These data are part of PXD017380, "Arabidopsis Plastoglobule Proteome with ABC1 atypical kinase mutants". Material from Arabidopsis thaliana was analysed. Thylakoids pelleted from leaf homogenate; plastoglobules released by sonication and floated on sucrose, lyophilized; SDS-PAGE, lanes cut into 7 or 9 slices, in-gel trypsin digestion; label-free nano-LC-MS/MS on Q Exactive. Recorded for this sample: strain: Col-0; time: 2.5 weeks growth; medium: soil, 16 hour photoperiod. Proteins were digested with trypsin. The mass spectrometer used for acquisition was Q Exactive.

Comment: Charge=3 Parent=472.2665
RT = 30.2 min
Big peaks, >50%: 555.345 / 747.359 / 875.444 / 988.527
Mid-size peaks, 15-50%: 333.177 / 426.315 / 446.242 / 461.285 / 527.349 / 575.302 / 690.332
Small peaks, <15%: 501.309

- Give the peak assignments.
  333.177: y3 +DAK | 575.302: y5 +EI | 690.332: y6 +D | 747.359: y7 +G | 426.315: b4 | 555.345: b5 +E

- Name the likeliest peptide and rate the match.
  #1 KVVVELGDEIDAK: near certain, 99%

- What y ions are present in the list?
  y3, y5, y6 and y7.

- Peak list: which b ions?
  b4 and b5.

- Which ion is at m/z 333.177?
  mz=333.177; ion=y3; description=the last 3 residues (DAK), charge 1+